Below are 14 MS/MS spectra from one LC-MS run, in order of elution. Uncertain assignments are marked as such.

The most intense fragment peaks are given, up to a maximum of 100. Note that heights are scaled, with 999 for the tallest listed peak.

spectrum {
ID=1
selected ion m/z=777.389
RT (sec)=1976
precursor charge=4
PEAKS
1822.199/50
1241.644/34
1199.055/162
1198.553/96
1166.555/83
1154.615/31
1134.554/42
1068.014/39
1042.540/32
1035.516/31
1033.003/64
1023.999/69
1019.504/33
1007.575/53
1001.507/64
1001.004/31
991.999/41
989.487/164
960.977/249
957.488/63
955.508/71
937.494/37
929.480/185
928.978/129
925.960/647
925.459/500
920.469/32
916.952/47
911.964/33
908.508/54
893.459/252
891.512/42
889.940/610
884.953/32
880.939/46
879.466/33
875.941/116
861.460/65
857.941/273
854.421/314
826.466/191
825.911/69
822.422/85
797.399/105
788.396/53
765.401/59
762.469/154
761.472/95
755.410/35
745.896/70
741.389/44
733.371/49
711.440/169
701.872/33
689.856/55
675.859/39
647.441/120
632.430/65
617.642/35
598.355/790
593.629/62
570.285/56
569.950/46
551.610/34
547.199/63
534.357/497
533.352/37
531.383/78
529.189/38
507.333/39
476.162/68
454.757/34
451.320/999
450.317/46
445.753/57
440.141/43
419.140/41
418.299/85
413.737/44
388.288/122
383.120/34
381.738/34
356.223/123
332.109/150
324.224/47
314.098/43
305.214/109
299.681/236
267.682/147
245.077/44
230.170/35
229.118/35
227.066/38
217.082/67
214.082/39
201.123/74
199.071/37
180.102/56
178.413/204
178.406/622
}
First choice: (tmtpro)-LLTEM(diox)VMSHSQGGAAAGSSEDLM(ox)K(tmtpro), leaning, 65% / (tmtpro)-LLTEMVM(diox)SHSQGGAAAGSSEDLM(ox)K(tmtpro), doubtful, 25%
Same sequence; the site is what is uncertain.
Precursor neutral mass: 3105.527 Da
Peaks accounted for (first sequence): internal SE-H2O at 199.071, internal DL-CO at 201.123, internal SE at 217.082, internal ED-H2O at 227.066, internal DL at 229.118, internal ED at 245.077, y2-CH4SO++ at 267.682, y2++ at 299.681, whole tag at 305.214, internal SED-H2O at 314.098, y3-CH4SO++ at 324.224, internal SED at 332.109, y3++ at 356.223, y4-CH4SO++ at 381.738, y4++ at 413.737, b1 at 418.299, internal SSED at 419.140, y1 at 451.320, b2 at 531.383, y2-CH4SO at 534.357, y2 at 598.355, b3 at 632.430, y3-CH4SO at 647.441, b9++ at 689.856, y3 at 711.440, b10++ at 733.371, b4 at 761.472, y4-CH4SO at 762.469, b11-H2O++ at 788.396, b11++ at 797.399, b12++ at 825.911, y4 at 826.466, b13++ at 854.421, b14-H2O++ at 880.939, b14++ at 889.940, y5-CH4SO at 891.512, b15-NH3++ at 916.952, b15++ at 925.459, b15++ 13C at 925.960, y5-H2O at 937.494, y5 at 955.508, b16++ at 960.977, b17++ at 989.487, b18-H2O++ at 1023.999, b18++ at 1033.003, y6 at 1042.540, b19-NH3++ at 1068.014, b7 at 1154.615, b21++ at 1198.553, b21++ 13C at 1199.055, b8 at 1241.644

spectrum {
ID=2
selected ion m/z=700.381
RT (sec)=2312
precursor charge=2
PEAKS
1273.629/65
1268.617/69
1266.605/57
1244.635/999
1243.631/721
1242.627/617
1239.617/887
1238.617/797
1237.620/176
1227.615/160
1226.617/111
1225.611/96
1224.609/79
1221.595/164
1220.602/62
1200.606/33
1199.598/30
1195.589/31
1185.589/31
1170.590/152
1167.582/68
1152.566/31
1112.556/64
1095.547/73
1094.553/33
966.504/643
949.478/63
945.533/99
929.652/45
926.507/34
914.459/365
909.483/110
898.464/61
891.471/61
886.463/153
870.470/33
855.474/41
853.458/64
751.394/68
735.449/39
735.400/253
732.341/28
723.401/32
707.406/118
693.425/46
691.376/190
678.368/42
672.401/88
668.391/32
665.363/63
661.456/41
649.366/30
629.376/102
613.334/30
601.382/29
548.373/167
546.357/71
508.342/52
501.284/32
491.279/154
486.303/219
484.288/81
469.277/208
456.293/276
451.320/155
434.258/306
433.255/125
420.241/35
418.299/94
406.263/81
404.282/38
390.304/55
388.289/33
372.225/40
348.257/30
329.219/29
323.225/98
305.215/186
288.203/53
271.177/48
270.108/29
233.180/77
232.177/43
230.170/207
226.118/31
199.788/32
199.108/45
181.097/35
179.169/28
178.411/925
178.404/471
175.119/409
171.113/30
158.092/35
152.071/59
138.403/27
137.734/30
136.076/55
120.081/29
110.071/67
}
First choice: (tmtpro)-EGP(ox)FYPTLR, leaning, 70% / another sequence or form, doubtful, 30%
Precursor neutral mass: 1398.747 Da
Peaks accounted for: imm(F) at 120.081, imm(Y) at 136.076, y1-NH3 at 158.092, y1 at 175.119, y2-NH3 at 271.177, y2 at 288.203, whole tag at 305.215, y3-NH3 at 372.225, a1 at 406.263, b1 at 434.258, y4-NH3 at 469.277, y4 at 486.303, b2 at 491.279, y5 at 649.366, precursor-H2O++ at 691.376, a4 at 723.401, b4 at 751.394, a5 at 886.463, y7-H2O at 891.471, y7 at 909.483, b5 at 914.459, y8-NH3 at 949.478, y8 at 966.504, b7-H2O at 1094.553, b7 at 1112.556

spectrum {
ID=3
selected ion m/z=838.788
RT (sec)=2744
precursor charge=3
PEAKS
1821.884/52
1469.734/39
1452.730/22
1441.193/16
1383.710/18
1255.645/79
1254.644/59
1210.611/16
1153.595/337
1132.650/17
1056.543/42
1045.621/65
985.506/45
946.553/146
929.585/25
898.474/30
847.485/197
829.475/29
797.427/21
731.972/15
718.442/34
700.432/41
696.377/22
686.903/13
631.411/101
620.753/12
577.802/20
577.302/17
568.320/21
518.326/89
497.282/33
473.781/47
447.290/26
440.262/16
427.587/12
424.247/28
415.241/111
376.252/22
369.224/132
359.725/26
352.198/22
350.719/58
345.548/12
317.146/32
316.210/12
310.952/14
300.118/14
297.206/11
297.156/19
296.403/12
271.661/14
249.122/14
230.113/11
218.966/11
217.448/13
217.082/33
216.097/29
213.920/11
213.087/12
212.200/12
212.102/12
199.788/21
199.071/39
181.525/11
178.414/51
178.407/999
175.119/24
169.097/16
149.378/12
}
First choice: (tmtpro)-AAAISEVVSQTPASTTQAGAPPR, confident, 99%
PTMs: a TMTpro tag on the N-terminus | Precursor neutral mass: 2513.342 Da | Peptide ends: one end was not made by the enzyme | Order not fixed by the main ion series: none
Peaks accounted for: internal PA at 169.097, y1 at 175.119, internal SE-H2O at 199.071, internal QT-H2O at 212.102, internal SQ at 216.097, internal SE at 217.082, internal QT at 230.113, internal AGAP at 297.156, internal SQT at 317.146, y3-NH3 at 352.198, y3 at 369.224, b1 at 376.252, y4 at 440.262, b2 at 447.290, y5 at 497.282, b3 at 518.326, y6 at 568.320, y12++ at 577.302, y12++ 13C at 577.802, b4 at 631.411, y7 at 696.377, b5-H2O at 700.432, b5 at 718.442, y8 at 797.427, b6-H2O at 829.475, b6 at 847.485, y9 at 898.474, b7 at 946.553, y10 at 985.506, b8 at 1045.621, y11 at 1056.543, b9 at 1132.650, y12 at 1153.595, y13 at 1254.644, y13 13C at 1255.645, y15 at 1469.734

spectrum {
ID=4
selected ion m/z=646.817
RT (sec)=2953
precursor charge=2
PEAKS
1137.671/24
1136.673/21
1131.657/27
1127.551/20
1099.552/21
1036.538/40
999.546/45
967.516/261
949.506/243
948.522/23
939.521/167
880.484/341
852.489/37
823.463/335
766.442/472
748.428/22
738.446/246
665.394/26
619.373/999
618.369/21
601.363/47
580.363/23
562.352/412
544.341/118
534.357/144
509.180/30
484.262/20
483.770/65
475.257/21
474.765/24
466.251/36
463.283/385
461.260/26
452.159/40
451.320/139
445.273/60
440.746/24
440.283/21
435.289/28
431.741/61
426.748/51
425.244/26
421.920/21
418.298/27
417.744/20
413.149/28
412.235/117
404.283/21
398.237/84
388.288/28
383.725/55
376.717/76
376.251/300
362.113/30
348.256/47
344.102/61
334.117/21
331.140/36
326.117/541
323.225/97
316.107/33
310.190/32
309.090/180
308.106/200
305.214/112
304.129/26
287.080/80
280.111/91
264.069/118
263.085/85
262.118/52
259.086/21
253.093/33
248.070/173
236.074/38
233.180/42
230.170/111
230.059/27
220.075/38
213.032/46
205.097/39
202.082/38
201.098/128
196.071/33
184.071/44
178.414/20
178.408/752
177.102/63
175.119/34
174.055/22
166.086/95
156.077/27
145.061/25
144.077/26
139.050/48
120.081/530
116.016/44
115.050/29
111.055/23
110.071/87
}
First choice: (tmtpro)-ASVGFGGSC(cam)F, confident, 99%
PTMs: a TMTpro tag on the N-terminus and carbamidomethylation on C9 | Precursor neutral mass: 1291.619 Da | Peptide ends: one end was not made by the enzyme | Order not fixed by the main ion series: none
Peaks accounted for: internal GG at 115.050, imm(F) at 120.081, internal GS at 145.061, y1 at 166.086, internal GF-CO at 177.102, internal GGS-H2O at 184.071, internal GGS at 202.082, internal GF at 205.097, internal SC(cam)-CO at 220.075, internal SC(cam)-H2O at 230.059, internal SC(cam) at 248.070, internal GFG at 262.118, whole tag at 305.214, y2-H2O at 308.106, y2 at 326.117, a1 at 348.256, internal GGSC(cam) at 362.113, b1 at 376.251, y3 at 413.149, a2 at 435.289, b2-H2O at 445.273, y4-H2O at 452.159, b2 at 463.283, y5-H2O at 509.180, a3 at 534.357, b3-H2O at 544.341, b3 at 562.352, b4-H2O at 601.363, b4 at 619.373, a5 at 738.446, b5-H2O at 748.428, b5 at 766.442, b6 at 823.463, a7 at 852.489, b7 at 880.484, a8 at 939.521, b8-H2O at 949.506, b8 at 967.516, a9 at 1099.552, b9 at 1127.551

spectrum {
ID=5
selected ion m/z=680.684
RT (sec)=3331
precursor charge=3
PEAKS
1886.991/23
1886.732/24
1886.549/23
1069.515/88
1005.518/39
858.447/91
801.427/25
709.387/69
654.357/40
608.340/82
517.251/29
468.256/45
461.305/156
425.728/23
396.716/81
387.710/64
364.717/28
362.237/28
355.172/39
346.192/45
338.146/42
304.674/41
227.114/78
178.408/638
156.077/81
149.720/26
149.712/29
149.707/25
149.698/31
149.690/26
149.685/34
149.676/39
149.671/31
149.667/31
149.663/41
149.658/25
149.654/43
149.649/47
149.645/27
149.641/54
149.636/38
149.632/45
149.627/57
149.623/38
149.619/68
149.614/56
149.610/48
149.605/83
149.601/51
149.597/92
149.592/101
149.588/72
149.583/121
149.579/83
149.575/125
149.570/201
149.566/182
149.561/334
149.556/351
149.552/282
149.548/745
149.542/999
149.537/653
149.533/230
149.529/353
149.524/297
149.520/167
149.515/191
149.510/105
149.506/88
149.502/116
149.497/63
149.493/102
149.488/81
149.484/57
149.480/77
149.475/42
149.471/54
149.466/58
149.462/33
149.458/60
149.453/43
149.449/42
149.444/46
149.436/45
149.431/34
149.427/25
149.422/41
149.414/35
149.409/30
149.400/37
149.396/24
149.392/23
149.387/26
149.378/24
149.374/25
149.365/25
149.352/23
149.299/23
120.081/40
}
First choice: (tmtpro)-GVM(ox)TTGSDIGFSVIQAH, fairly confident, 90%
PTMs: a TMTpro tag on the N-terminus and oxidation on M3 | Precursor neutral mass: 2039.030 Da | Peptide ends: one end was not made by the enzyme | Order not fixed by the main ion series: T5-D8, S12-V13
Peaks accounted for: imm(F) at 120.081, y1 at 156.077, y2 at 227.114, y3-NH3 at 338.146, y3 at 355.172, b1 at 362.237, b2 at 461.305, y4 at 468.256, b3 at 608.340, y6 at 654.357, b4 at 709.387, y7 at 801.427, y8 at 858.447, b8-CH4SO at 1005.518, b8 at 1069.515

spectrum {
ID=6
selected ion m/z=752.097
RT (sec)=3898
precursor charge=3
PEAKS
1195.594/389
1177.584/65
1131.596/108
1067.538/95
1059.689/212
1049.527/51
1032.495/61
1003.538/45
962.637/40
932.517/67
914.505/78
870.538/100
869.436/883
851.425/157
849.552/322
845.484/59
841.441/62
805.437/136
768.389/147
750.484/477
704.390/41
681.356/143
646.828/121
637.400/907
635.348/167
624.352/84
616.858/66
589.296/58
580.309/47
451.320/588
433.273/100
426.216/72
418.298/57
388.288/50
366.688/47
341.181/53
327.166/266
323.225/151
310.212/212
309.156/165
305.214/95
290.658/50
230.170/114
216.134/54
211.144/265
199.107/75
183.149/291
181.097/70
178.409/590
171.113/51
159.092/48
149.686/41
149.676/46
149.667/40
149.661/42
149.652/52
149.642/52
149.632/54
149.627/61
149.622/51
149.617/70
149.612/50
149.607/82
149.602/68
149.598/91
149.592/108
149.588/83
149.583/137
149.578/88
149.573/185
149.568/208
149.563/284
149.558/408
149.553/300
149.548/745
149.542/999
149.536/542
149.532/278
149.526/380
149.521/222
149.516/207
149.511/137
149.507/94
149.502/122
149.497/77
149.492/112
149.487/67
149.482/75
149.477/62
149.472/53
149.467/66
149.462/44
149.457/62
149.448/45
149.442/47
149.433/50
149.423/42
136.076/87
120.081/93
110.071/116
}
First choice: (tmtpro)-QM(ox)TSTPTQPIVIWK(tmtpro), confident, 99%
PTMs: a TMTpro tag on the N-terminus, oxidation on M2 and a TMTpro tag on K14 | Precursor neutral mass: 2253.269 Da | Peptide ends: one end was not made by the enzyme | Order not fixed by the main ion series: P6-T7
Peaks accounted for: imm(W) at 159.092, whole tag at 305.214, internal PTQ-H2O at 309.156, internal PIV at 310.212, internal PTQ at 327.166, b1 at 433.273, y1 at 451.320, b2 at 580.309, y2 at 637.400, b3 at 681.356, b4-CH4SO at 704.390, y3 at 750.484, b4 at 768.389, b5-CH4SO at 805.437, a5 at 841.441, y4 at 849.552, b5-H2O at 851.425, b5 at 869.436, y5 at 962.637, b7-CH4SO at 1003.538, b7-H2O at 1049.527, y6 at 1059.689, b7 at 1067.538, b8-CH4SO at 1131.596, b8-H2O at 1177.584, b8 at 1195.594

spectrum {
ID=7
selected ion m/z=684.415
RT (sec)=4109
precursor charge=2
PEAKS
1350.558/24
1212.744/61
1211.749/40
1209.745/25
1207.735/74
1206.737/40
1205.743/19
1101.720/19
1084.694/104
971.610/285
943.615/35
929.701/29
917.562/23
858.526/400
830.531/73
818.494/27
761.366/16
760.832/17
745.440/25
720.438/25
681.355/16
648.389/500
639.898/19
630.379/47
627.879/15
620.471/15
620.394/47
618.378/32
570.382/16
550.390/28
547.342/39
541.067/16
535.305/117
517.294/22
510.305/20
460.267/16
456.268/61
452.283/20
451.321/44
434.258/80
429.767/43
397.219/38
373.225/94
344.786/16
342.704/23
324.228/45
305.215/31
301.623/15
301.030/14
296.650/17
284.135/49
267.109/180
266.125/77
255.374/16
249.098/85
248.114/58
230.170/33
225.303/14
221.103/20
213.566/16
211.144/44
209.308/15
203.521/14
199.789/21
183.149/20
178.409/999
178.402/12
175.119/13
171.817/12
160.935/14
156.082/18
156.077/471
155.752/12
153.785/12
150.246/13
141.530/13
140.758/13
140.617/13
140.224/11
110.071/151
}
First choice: (tmtpro)-ETLPLLLQH, confident, 99%
PTMs: a TMTpro tag on the N-terminus | Precursor neutral mass: 1366.815 Da | Peptide ends: one end was not made by the enzyme | Order not fixed by the main ion series: none
Peaks accounted for: imm(H) at 110.071, y1 at 156.077, internal LP-CO at 183.149, internal LP at 211.144, y2-H2O at 266.125, y2-NH3 at 267.109, y2 at 284.135, whole tag at 305.215, internal LPL at 324.228, y3 at 397.219, b1 at 434.258, y4 at 510.305, b2-H2O at 517.294, b2 at 535.305, a3 at 620.394, b3-H2O at 630.379, b3 at 648.389, y6 at 720.438, b4 at 745.440, a5 at 830.531, b5 at 858.526, a6 at 943.615, b6 at 971.610, b7 at 1084.694, b8 at 1212.744

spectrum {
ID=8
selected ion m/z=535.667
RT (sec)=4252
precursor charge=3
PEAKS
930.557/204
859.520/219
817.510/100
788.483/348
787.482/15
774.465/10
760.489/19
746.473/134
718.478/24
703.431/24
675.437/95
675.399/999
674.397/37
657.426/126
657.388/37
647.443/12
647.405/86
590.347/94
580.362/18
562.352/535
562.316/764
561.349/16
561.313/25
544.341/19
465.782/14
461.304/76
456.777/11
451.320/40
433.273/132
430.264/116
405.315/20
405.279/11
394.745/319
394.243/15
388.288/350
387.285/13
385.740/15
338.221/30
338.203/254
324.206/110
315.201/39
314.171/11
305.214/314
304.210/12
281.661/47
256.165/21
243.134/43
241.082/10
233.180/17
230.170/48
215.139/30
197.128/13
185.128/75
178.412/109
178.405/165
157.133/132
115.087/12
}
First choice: (tmtpro)-QEILAALE(-h2o)K(tmtpro), fairly confident, 90%
PTMs: a TMTpro tag on the N-terminus, dehydration on E8 and a TMTpro tag on K9 | Precursor neutral mass: 1603.979 Da | Order not fixed by the main ion series: none
Peaks accounted for: internal LA-CO at 157.133, internal LA at 185.128, internal EI-CO at 215.139, internal EI at 243.134, internal LAA at 256.165, whole tag at 305.214, y3++ at 338.221, a1 at 405.279, b1 at 433.273, y1 at 451.320, y2-H2O at 544.341, b2 at 562.316, y2 at 562.352, a3 at 647.405, b3-H2O at 657.388, y3-H2O at 657.426, b3 at 675.399, y3 at 675.437, y4 at 746.473, a4 at 760.489, b4 at 788.483, y5 at 817.510, b5 at 859.520, b6 at 930.557

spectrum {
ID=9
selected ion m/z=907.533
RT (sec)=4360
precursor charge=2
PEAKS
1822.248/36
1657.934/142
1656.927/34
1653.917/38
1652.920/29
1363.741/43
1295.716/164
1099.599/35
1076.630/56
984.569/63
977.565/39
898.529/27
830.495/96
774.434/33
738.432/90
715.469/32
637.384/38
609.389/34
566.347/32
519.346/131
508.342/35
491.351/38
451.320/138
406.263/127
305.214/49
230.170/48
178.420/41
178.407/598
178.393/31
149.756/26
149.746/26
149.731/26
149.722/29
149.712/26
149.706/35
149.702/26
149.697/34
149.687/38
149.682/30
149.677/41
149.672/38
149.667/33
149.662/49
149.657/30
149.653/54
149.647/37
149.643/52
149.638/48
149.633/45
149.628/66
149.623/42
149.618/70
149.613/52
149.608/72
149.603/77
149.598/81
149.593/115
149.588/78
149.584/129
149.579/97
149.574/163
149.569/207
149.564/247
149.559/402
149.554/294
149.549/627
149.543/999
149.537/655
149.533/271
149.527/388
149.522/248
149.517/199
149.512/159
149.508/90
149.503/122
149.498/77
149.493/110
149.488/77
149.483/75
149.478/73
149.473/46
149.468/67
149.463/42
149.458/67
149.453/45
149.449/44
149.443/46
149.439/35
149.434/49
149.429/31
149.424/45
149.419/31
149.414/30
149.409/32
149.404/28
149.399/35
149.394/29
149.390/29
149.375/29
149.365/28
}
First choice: (tmtpro)-TLPVDFVTADK(tmtpro), fairly confident, 90%
PTMs: a TMTpro tag on the N-terminus and a TMTpro tag on K11 | Precursor neutral mass: 1813.051 Da | Peptide ends: one end was not made by the enzyme | Order not fixed by the main ion series: P3-V4
Peaks accounted for: whole tag at 305.214, b1 at 406.263, y1 at 451.320, a2 at 491.351, b2 at 519.346, y2 at 566.347, y3 at 637.384, b4 at 715.469, y4 at 738.432, b5 at 830.495, precursor-H2O++ at 898.529, b6 at 977.565, y6 at 984.569, b7 at 1076.630, y7 at 1099.599, y9 at 1295.716, b10 at 1363.741

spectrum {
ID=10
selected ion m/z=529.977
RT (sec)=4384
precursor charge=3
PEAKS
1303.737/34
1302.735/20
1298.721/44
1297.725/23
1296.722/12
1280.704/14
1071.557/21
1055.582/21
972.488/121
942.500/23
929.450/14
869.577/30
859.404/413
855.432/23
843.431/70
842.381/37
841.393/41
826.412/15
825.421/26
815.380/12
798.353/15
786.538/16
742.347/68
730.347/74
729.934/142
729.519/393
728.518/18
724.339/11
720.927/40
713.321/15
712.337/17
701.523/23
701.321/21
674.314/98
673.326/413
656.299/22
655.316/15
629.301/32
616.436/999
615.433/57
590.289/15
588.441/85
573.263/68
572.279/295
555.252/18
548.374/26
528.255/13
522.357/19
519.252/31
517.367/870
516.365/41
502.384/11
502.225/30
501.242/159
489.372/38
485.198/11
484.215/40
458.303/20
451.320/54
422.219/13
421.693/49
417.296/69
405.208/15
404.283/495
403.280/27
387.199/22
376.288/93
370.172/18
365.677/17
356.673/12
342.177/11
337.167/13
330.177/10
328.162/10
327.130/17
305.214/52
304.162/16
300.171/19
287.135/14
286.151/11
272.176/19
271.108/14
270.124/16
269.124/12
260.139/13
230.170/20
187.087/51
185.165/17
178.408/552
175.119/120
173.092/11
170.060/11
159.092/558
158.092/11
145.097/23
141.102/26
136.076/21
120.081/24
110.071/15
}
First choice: not identified
Precursor neutral mass: 1586.909 Da

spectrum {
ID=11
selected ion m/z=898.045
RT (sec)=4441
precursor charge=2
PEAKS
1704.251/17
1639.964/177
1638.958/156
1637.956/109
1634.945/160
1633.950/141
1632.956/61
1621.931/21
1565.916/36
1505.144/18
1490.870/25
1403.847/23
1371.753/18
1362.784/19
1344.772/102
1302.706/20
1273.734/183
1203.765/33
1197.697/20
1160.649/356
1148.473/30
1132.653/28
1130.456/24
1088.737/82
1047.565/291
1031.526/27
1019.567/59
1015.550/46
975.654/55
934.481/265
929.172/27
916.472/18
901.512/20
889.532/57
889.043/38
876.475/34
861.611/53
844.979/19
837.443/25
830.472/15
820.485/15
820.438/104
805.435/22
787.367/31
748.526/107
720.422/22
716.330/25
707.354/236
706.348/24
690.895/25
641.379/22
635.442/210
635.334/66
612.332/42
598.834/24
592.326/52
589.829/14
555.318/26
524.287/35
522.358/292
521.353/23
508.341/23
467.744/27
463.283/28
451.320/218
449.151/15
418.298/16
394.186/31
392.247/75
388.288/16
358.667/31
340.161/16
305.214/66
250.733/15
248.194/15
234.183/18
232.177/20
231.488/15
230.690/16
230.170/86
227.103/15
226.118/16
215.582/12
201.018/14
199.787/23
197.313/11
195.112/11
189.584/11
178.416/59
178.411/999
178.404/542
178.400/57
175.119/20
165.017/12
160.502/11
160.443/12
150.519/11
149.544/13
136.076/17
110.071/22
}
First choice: (tmtpro)-SAEDLNLLIAK(tmtpro), confident, 99%
PTMs: a TMTpro tag on the N-terminus and a TMTpro tag on K11 | Precursor neutral mass: 1794.075 Da | Peptide ends: one end was not made by the enzyme | Order not fixed by the main ion series: none
Peaks accounted for: whole tag at 305.214, b1 at 392.247, y1 at 451.320, b2 at 463.283, y2 at 522.358, b3 at 592.326, y3 at 635.442, b4 at 707.354, y4 at 748.526, b5 at 820.438, y5 at 861.611, precursor-H2O++ at 889.043, precursor-NH3++ at 889.532, b6-H2O at 916.472, b6 at 934.481, y6 at 975.654, a7 at 1019.567, b7 at 1047.565, y7 at 1088.737, a8 at 1132.653, b8 at 1160.649, y8 at 1203.765, b9 at 1273.734, b10 at 1344.772, y10 at 1403.847

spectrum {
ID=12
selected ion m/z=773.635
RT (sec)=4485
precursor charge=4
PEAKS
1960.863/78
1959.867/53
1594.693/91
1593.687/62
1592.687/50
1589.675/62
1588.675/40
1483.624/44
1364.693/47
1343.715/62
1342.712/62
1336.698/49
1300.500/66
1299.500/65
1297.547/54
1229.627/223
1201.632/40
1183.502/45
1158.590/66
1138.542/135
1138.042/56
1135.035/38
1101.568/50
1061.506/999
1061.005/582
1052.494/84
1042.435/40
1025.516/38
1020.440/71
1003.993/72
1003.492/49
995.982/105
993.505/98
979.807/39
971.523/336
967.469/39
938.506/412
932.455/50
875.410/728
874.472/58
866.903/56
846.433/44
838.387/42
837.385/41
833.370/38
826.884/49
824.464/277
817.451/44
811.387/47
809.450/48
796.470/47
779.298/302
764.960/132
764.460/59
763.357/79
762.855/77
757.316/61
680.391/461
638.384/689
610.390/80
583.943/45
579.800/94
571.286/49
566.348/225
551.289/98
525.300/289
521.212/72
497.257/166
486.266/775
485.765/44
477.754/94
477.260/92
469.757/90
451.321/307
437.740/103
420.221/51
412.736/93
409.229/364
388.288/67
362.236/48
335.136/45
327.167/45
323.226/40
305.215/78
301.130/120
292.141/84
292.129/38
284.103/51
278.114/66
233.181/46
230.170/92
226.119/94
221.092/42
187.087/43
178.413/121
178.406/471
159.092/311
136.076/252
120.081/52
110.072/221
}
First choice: (tmtpro)-GYIWNYGAIPQTWEDPGHNDK(tmtpro) with a sodium ion in place of a proton (+21.982 Da) (unlocalised), fairly confident, 90%
Precursor neutral mass: 3090.511 Da
Peaks accounted for: imm(H) at 110.072, imm(Y) at 136.076, imm(W) at 159.092, internal YG at 221.092, internal PQ at 226.119, internal NY at 278.114, internal YGA at 292.129, internal PGH at 292.141, internal WN at 301.130, whole tag at 305.215, internal PQT at 327.167, internal NYG at 335.136, b1 at 362.236, y4++ at 409.229, y5++ at 437.740, y1 at 451.321, y6-H2O++ at 477.260, y6-NH3++ at 477.754, y6++ at 486.266, internal WNYG at 521.212, b2 at 525.300, y2 at 566.348, y12+++ at 583.943, a3 at 610.390, b3 at 638.384, y3 at 680.391, y10++ at 762.855, y10++ 13C at 763.357, internal PQTWE(na)D at 779.298, a4 at 796.470, y4 at 817.451, b4 at 824.464, y11++ at 826.884, y12-NH3++ at 866.903, y5 at 874.472, y12++ at 875.410, b5 at 938.506, y14++ at 967.469, y6 at 971.523, y15++ at 995.982, b6 at 1101.568, b7 at 1158.590, a8 at 1201.632, b8 at 1229.627, b9 at 1342.712, b9 13C at 1343.715

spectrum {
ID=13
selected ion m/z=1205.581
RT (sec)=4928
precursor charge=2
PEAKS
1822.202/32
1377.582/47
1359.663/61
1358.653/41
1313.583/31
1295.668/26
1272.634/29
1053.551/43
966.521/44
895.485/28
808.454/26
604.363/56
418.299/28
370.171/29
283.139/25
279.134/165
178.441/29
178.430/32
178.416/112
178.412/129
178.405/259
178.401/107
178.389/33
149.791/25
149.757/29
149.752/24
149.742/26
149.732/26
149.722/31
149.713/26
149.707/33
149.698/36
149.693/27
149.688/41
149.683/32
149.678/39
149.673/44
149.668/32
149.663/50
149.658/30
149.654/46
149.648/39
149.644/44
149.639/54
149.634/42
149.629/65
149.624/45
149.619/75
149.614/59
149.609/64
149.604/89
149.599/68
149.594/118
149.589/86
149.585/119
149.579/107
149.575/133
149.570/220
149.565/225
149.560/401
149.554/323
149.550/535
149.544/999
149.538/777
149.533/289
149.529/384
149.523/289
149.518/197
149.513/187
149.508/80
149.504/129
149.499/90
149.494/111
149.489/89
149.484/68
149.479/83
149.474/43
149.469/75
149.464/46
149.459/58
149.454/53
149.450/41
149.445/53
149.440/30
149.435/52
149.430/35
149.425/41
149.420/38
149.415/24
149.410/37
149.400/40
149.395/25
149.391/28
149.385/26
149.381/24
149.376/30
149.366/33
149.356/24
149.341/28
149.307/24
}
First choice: (tmtpro)-LADFGSASM(ox)ASPANSFVGTPY, leaning, 65% / another sequence or form, doubtful, 35%
Precursor neutral mass: 2409.147 Da
Peaks accounted for: y2 at 279.134, b1 at 418.299, b3 at 604.363, b5 at 808.454, b6 at 895.485, b7 at 966.521, b8 at 1053.551, b11 at 1358.653, b11 13C at 1359.663

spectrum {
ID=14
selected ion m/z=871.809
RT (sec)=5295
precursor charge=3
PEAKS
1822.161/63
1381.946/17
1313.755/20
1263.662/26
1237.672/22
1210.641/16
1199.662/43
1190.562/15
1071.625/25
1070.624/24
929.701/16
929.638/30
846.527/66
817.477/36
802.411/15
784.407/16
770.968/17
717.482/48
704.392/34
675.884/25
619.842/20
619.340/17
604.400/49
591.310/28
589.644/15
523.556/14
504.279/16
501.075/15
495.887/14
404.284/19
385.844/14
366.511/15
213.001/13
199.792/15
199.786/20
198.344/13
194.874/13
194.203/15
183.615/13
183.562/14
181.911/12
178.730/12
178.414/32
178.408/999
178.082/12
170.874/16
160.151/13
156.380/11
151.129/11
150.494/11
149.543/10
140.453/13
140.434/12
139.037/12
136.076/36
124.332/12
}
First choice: (tmtpro)-VSLLEYNNIEGM(ox)ILLSELSR, confident, 99%
PTMs: a TMTpro tag on the N-terminus and oxidation on M12 | Precursor neutral mass: 2612.405 Da | Peptide ends: one end was not made by the enzyme | Order not fixed by the main ion series: S2-L3, Y6-N8, E10-I13, E17-R20
Peaks accounted for: imm(Y) at 136.076, b1 at 404.284, y4 at 504.279, y5 at 591.310, b3 at 604.400, y6 at 704.392, b4 at 717.482, y7 at 817.477, b5 at 846.527, y10-CH4SO at 1070.624, y10-CH4SO 13C at 1071.625, y11-CH4SO at 1199.662, b8 at 1237.672, y11 at 1263.662

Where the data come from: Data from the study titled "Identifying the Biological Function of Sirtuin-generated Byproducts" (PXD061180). Biological source: Homo sapiens. Sample details: strain: HCT116; material: cell lysate; extract: soluble fraction after 48-58 °C heat gradient; multiplexed treatments: water control, O-acetyl-ADP-ribose, ADP-ribose, nicotinamide, NAD, AMP (1 mM each). The protease here was trypsin. The peptide ions were fragmented by HCD; the mass spectrometer was Orbitrap Fusion Lumos.